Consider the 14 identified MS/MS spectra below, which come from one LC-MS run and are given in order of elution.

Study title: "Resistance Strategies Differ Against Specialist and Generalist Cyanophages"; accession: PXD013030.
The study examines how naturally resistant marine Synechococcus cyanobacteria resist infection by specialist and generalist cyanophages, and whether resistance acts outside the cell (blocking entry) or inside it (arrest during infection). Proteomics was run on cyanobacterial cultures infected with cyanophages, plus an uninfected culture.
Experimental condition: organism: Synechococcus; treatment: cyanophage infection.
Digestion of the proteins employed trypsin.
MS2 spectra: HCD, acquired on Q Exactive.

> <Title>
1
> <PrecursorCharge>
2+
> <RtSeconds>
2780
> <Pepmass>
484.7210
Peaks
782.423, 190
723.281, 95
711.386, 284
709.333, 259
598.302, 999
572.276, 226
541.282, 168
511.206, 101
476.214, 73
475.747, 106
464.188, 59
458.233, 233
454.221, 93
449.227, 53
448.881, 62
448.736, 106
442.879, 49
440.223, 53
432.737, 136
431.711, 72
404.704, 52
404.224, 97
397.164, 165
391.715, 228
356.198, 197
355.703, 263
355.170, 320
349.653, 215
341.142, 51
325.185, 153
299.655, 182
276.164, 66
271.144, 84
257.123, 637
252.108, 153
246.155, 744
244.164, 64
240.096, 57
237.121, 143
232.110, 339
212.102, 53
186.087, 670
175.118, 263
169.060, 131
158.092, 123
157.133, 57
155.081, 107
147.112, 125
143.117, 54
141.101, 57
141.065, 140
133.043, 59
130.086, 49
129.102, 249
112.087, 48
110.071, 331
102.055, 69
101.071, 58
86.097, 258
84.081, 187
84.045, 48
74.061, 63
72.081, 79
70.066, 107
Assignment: C(cam)VHNPDAR (99%)
Matched intensity: 33%
Annotated peaks: P immonium 70.066; V immonium 72.081; H immonium 110.071; R-NH3 immonium 112.087; a1+ 133.043; y1-NH3+ 158.092; y1+ 175.118; a2+ 232.110; y2+ 246.155; y6++ 355.170; b3+ 397.164; y7++ 404.704; y4-H2O+ 440.223; y4+ 458.233; HNPD internal 464.188; b4+ 511.206; y5+ 572.276; y6+ 709.333; b6+ 723.281

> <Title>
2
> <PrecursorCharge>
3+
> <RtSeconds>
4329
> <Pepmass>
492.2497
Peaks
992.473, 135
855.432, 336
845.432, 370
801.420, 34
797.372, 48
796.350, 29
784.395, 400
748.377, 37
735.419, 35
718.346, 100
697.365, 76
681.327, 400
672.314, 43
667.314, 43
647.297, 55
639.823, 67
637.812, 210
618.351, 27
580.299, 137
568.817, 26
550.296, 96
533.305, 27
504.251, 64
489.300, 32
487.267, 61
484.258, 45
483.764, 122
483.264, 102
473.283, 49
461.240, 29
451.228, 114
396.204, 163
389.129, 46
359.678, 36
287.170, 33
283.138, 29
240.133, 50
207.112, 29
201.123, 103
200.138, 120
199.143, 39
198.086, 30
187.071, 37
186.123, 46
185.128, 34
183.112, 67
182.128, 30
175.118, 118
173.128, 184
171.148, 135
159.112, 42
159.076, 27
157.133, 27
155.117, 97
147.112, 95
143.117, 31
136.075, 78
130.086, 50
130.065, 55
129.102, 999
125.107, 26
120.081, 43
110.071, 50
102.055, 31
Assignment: LSDGEKPGSDAASLK (99%)
Matched intensity: 45%
Annotated peaks: E immonium 102.055; y1-H2O+ 129.102; y1-NH3+ 130.086; y1+ 147.112; a2+ 173.128; b2-H2O+ 183.112; b2+ 201.123; SDGE internal 389.129; y10++ 487.267; y5+ 489.300; y12++ 580.299; y13++ 637.812; y14++ 681.327; y8+ 748.377; y9+ 845.432

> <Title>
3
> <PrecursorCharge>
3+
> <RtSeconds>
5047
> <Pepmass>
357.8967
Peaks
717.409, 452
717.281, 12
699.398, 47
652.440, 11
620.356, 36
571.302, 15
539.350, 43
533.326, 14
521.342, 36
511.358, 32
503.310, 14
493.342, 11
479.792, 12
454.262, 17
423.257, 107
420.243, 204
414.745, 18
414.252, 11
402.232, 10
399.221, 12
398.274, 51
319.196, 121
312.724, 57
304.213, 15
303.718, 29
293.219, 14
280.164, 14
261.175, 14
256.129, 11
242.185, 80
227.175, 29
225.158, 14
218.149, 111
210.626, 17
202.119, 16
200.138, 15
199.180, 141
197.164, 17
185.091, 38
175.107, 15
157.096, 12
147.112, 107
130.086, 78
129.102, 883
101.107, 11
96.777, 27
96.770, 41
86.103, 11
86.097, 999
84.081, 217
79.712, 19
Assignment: LLKPSITTAK (99%)
Matched intensity: 91%
Annotated peaks: K-NH3 immonium 84.081; L/I immonium 86.097; K immonium 101.107; y1-H2O+ 129.102; y1-NH3+ 130.086; y1+ 147.112; PS-CO internal 157.096; PS internal 185.091; a2+ 199.180; y2-H2O+ 200.138; y4++ 210.626; y2+ 218.149; b2+ 227.175; LK internal 242.185; b5-H2O++ 261.175; y3+ 319.196; PSIT internal 399.221; y4-H2O+ 402.232; y8-H2O++ 414.252; y8-NH3++ 414.745; y4+ 420.243; y8++ 423.257; y9++ 479.792; a5+ 511.358; b5-H2O+ 521.342; y5+ 533.326; b5+ 539.350; PSITTA internal 571.302; y6+ 620.356; b6+ 652.440; y7-H2O+ 699.398; y7+ 717.409

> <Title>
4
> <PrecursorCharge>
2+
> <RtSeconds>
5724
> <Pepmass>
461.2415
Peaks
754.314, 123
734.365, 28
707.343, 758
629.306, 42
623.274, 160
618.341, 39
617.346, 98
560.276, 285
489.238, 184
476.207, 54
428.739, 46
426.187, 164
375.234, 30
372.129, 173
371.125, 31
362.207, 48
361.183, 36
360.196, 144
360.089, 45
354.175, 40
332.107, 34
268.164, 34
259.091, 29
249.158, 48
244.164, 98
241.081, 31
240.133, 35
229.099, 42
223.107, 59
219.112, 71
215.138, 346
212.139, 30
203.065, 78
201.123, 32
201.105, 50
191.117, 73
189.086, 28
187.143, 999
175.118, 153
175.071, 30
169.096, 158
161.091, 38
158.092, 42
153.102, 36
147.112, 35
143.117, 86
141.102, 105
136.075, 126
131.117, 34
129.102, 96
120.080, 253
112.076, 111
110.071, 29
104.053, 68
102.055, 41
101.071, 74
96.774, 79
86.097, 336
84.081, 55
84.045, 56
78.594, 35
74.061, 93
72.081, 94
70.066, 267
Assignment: TLFAEGGAR (99%)
Matched intensity: 55%
Annotated peaks: a1+ 74.061; E-H2O immonium 84.045; L/I immonium 86.097; E immonium 102.055; F immonium 120.080; y1-NH3+ 158.092; y1+ 175.118; a2+ 187.143; FA-CO internal 191.117; b2+ 215.138; FA internal 219.112; y7++ 354.175; y4+ 360.196; b3+ 362.207; y5+ 489.238; y6+ 560.276; y7+ 707.343

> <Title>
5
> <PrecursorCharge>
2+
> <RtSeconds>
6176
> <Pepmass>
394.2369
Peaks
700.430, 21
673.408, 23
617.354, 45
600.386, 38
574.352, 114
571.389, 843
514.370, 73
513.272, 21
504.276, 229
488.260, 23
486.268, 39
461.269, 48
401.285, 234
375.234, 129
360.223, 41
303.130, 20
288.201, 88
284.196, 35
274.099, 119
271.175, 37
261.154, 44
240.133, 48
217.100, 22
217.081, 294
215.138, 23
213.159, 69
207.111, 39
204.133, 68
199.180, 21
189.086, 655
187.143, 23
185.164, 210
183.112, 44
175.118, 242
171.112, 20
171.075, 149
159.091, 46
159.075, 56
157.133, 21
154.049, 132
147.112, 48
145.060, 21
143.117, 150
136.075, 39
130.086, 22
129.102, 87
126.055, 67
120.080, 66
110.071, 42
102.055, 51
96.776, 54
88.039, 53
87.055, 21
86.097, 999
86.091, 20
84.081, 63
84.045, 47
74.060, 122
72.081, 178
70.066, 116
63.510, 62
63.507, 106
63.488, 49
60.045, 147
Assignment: SEGILIR (99%)
Matched intensity: 57%
Annotated peaks: a1+ 60.045; E-H2O immonium 84.045; L/I immonium 86.097; E immonium 102.055; GI-CO internal 143.117; GI internal 171.112; y1+ 175.118; a2+ 189.086; b2+ 217.081; y2-NH3+ 271.175; b3+ 274.099; GIL internal 284.196; y2+ 288.201; y3+ 401.285; y4+ 514.370; y5+ 571.389; y6+ 700.430

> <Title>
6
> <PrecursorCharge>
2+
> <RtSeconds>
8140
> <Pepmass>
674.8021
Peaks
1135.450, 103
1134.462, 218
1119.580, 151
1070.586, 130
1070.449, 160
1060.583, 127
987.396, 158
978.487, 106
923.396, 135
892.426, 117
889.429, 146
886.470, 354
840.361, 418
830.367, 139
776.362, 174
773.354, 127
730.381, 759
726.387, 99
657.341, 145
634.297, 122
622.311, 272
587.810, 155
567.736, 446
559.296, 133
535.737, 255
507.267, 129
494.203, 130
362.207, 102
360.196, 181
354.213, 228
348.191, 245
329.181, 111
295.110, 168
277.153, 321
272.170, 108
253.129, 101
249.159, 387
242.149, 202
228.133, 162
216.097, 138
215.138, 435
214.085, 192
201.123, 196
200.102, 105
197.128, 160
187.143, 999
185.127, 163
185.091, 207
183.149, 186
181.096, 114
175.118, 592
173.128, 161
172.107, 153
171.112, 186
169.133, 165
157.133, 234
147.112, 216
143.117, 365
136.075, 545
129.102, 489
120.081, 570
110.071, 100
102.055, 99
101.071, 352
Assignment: TIFM(ox)GM(ox)EFGQR (99%)
Matched intensity: 37%
Annotated peaks: Q immonium 101.071; E immonium 102.055; F immonium 120.081; y1+ 175.118; a2+ 187.143; b2-H2O+ 197.128; b2+ 215.138; y3+ 360.196; b3+ 362.207; y8++ 494.203; y4+ 507.267; y9-CH4SO++ 535.737; y9++ 567.736; y7-CH4SO+ 776.362; y7+ 840.361; y8-CH4SO+ 923.396; y8+ 987.396; y9+ 1134.462

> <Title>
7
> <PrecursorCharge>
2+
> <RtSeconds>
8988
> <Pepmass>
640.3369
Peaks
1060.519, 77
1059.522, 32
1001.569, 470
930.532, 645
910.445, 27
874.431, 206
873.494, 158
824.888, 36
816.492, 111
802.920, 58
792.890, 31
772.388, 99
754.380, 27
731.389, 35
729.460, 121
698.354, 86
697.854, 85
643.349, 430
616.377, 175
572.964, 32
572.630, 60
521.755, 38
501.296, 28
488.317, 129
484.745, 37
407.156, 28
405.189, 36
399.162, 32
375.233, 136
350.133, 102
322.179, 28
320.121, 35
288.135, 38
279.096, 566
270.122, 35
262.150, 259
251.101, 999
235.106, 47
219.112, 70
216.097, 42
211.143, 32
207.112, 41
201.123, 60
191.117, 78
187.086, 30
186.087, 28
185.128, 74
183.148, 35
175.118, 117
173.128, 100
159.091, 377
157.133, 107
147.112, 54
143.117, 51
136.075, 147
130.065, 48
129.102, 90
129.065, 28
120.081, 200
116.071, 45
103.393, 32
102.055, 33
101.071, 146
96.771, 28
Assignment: DYAGGSLQLISR (99%)
Matched intensity: 58%
Annotated peaks: Q immonium 101.071; AG internal 129.065; Y immonium 136.075; SL-CO internal 173.128; y1+ 175.118; AGG internal 186.087; SL internal 201.123; YA-CO internal 207.112; YA internal 235.106; a2+ 251.101; y2+ 262.150; b2+ 279.096; b3+ 350.133; y3+ 375.233; b4+ 407.156; y4+ 488.317; y10++ 501.296; y5+ 616.377; y6+ 729.460; y7+ 816.492; y9+ 930.532; y10+ 1001.569

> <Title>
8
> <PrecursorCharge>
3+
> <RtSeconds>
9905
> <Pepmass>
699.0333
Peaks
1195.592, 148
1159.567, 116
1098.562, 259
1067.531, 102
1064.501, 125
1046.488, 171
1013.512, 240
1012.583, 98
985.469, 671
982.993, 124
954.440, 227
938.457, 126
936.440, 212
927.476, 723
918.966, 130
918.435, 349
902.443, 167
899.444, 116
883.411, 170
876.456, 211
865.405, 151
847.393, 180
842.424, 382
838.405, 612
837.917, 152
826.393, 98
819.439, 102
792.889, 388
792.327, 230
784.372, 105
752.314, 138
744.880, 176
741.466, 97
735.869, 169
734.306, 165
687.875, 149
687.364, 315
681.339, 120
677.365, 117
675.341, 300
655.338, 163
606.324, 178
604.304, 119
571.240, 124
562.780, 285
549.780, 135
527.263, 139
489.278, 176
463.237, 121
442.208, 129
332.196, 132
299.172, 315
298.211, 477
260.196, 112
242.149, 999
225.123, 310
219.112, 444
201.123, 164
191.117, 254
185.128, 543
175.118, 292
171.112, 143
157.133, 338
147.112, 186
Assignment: LQGLVNTDQLHSQWSQLK (99%)
Matched intensity: 29%
Annotated peaks: y1+ 147.112; b2-NH3+ 225.123; b2+ 242.149; y2+ 260.196; b3+ 299.172; y12++ 735.869; y13-NH3++ 784.372; y13++ 792.889; y14++ 842.424; y7+ 876.456; y16-NH3++ 918.966; y16++ 927.476; y17-NH3++ 982.993; y8+ 1013.512

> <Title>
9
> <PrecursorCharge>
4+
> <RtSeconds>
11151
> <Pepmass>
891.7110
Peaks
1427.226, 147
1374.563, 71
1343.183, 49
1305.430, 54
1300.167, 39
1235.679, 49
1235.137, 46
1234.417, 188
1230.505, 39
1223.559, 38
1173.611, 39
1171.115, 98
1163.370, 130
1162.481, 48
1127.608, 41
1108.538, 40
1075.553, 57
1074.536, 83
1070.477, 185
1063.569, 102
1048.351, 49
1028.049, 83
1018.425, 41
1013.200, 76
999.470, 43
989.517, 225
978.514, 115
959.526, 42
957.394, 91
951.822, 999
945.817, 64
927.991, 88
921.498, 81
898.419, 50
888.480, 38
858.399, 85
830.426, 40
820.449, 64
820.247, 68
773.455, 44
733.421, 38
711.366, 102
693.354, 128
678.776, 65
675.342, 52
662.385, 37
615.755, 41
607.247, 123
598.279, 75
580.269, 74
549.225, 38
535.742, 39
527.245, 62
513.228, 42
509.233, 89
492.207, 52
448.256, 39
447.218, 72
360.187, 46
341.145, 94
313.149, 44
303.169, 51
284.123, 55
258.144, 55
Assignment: GGPESVALPASEQSQAVTPVKVEEVDADLEDLKR (90%)
Matched intensity: 58%
Annotated peaks: SVA internal 258.144; GPE internal 284.123; a4+ 313.149; b4+ 341.145; b6-H2O+ 509.233; PASEQ internal 513.228; b6+ 527.245; b7-H2O+ 580.269; b7+ 598.279; b8-H2O+ 693.354; b8+ 711.366; y6+ 773.455; y7+ 888.480; y16++ 927.991; y26+++ 951.822; y8+ 959.526; y17++ 978.514; y27+++ 989.517; y28+++ 1013.200; y18++ 1028.049; y19++ 1063.569; y9+ 1074.536; y20++ 1127.608; y21++ 1171.115; y10+ 1173.611; y22++ 1235.137; y24++ 1343.183; y26++ 1427.226

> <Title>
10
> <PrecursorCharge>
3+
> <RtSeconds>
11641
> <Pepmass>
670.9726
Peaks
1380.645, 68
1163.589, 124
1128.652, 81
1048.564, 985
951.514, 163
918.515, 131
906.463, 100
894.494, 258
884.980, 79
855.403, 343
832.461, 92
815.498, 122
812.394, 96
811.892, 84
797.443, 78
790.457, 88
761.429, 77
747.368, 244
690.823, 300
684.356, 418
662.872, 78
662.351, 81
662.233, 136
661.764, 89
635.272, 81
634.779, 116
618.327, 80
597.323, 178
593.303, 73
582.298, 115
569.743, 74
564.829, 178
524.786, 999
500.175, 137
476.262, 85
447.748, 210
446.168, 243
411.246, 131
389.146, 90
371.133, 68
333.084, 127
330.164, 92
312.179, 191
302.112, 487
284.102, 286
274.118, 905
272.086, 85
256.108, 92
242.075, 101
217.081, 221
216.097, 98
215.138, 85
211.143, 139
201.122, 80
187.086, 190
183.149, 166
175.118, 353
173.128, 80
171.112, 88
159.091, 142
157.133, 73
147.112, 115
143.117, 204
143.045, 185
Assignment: DWSELGC(cam)DPGPISWVHR (99%)
Matched intensity: 76%
Annotated peaks: LG-CO internal 143.117; W immonium 159.091; LG internal 171.112; IS-CO internal 173.128; y1+ 175.118; PI-CO internal 183.149; IS internal 201.122; PI internal 211.143; SE internal 217.081; a2+ 274.118; b2-H2O+ 284.102; b2+ 302.112; y2+ 312.179; SEL internal 330.164; GC(cam)D internal 333.084; b3-H2O+ 371.133; b3+ 389.146; y3+ 411.246; LGC(cam)D internal 446.168; y7++ 447.748; y8++ 476.262; b4-H2O+ 500.175; y9++ 524.786; y10++ 582.298; y4+ 597.323; y5+ 684.356; y12++ 690.823; y13++ 747.368; y6+ 797.443; y14++ 811.892; y14++ isotope 812.394; y15++ 855.403; y7+ 894.494; y8+ 951.514; y9+ 1048.564; y10+ 1163.589; y12+ 1380.645

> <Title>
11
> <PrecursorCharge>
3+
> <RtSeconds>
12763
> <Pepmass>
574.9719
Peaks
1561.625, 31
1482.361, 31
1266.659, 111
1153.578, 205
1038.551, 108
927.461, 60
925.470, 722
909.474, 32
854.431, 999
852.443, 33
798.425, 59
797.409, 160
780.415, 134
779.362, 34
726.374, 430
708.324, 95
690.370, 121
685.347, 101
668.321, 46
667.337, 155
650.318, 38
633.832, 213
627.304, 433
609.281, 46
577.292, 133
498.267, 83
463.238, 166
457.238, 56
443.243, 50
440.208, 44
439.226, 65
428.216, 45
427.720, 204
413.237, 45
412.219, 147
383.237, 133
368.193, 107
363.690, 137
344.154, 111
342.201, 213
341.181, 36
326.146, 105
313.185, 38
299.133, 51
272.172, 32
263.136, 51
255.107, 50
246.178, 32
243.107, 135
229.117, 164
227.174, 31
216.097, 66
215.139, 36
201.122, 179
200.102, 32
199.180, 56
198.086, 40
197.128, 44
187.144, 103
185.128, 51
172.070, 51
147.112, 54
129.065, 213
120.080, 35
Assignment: AGNTLLDIAGAVEDHVK (99%)
Matched intensity: 88%
Annotated peaks: b2+ 129.065; y1+ 147.112; GN internal 172.070; IA internal 185.128; TL-CO internal 187.144; TL-H2O internal 197.128; NT-H2O internal 198.086; LL-CO internal 199.180; AGA internal 200.102; LD-CO internal 201.122; TL internal 215.139; NT internal 216.097; LL internal 227.174; LD internal 229.117; b3+ 243.107; y2+ 246.178; IAGA internal 313.185; b4-H2O+ 326.146; LLD internal 342.201; b4+ 344.154; y6++ 363.690; y3+ 383.237; LDIA internal 413.237; y8++ 427.720; b5-H2O+ 439.226; b5-NH3+ 440.208; b5+ 457.238; y9++ 463.238; y4+ 498.267; y11++ 577.292; y5+ 627.304; y12++ 633.832; b7-H2O+ 667.337; b7-NH3+ 668.321; b7+ 685.347; y13++ 690.370; y6+ 726.374; b8-H2O+ 780.415; y7+ 797.409; b8+ 798.425; b9-NH3+ 852.443; y8+ 854.431; y9+ 925.470; y10+ 1038.551; y11+ 1153.578; y12+ 1266.659

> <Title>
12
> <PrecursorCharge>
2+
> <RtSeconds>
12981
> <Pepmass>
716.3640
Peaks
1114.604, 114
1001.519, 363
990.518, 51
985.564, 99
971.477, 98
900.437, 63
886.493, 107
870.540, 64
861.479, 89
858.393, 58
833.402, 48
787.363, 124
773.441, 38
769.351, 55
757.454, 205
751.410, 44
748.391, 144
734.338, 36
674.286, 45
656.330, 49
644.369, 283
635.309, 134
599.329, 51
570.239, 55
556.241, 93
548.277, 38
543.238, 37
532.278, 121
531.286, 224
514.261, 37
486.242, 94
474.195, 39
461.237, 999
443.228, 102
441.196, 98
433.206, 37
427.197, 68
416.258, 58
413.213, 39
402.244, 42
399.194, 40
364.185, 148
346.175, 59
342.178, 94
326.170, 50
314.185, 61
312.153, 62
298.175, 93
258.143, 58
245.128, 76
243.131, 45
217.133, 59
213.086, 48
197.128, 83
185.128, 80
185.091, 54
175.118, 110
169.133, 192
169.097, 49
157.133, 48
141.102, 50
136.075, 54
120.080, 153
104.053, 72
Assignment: LAEDGGLMIAPPFT (99%)
Matched intensity: 37%
Annotated peaks: M immonium 104.053; F immonium 120.080; a2+ 157.133; b2+ 185.128; PPF internal 342.178; y3-H2O+ 346.175; y3+ 364.185; APPF internal 413.213; y4-H2O+ 443.228; y4+ 461.237; y5-H2O+ 514.261; y5+ 532.278; b6+ 543.238; b8-H2O+ 769.351; b8+ 787.363; b9+ 900.437; b10+ 971.477

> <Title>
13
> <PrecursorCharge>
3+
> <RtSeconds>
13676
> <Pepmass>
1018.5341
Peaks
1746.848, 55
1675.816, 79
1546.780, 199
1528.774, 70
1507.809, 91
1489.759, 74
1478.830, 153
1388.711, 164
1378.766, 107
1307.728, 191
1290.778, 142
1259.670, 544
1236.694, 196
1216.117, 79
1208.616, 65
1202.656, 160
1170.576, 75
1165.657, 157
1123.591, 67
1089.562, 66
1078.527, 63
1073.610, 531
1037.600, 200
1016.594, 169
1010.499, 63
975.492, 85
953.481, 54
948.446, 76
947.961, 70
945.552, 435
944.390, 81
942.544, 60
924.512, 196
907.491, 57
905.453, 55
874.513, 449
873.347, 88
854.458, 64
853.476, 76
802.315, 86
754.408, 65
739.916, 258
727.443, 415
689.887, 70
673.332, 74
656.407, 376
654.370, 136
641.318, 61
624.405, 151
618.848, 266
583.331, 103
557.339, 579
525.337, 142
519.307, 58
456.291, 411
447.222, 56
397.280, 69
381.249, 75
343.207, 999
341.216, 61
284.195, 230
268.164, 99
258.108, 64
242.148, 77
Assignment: LAVLQVNDALQAAAEGTEGEGAAFAVTLPAR (99%)
Matched intensity: 73%
Annotated peaks: LQ internal 242.148; AEG internal 258.108; b3+ 284.195; VLQ internal 341.216; y3+ 343.207; b4+ 397.280; y4+ 456.291; b5+ 525.337; y5+ 557.339; b6+ 624.405; y6+ 656.407; y7+ 727.443; b8+ 853.476; y8+ 874.513; b9-NH3+ 907.491; b9+ 924.512; y9+ 945.552; y10+ 1016.594; b10+ 1037.600; y11+ 1073.610; b11+ 1165.657; y12+ 1202.656; b12+ 1236.694; y13+ 1259.670; b13+ 1307.728; b14+ 1378.766; y14+ 1388.711; y15+ 1489.759; b15+ 1507.809; y16-H2O+ 1528.774; y16+ 1546.780; y17+ 1675.816; y18+ 1746.848

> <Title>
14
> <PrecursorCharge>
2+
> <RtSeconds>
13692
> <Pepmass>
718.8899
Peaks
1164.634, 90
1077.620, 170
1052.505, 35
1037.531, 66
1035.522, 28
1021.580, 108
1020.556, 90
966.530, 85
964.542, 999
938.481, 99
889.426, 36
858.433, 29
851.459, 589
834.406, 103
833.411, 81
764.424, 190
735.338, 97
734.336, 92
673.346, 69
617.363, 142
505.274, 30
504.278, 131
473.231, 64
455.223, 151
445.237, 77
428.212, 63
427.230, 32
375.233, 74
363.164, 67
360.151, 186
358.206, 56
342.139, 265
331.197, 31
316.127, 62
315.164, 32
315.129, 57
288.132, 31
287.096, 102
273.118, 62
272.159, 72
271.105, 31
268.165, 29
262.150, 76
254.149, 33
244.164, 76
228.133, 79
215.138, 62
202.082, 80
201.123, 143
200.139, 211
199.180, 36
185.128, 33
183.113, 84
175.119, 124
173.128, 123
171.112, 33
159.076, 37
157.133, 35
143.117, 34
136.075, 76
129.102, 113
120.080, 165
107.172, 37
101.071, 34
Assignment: ASNSILSFLELSR (99%)
Matched intensity: 63%
Annotated peaks: F immonium 120.080; b2+ 159.076; SI-CO internal 173.128; y1+ 175.119; SI-H2O internal 183.113; SI internal 201.123; SN internal 202.082; y2+ 262.150; b3+ 273.118; NSI internal 315.164; b4-H2O+ 342.139; y3-NH3+ 358.206; b4+ 360.151; y3+ 375.233; a5+ 445.237; b5-H2O+ 455.223; b5+ 473.231; y4+ 504.278; y5+ 617.363; b7+ 673.346; y6+ 764.424; y7+ 851.459; y8+ 964.542; y9+ 1077.620; y10+ 1164.634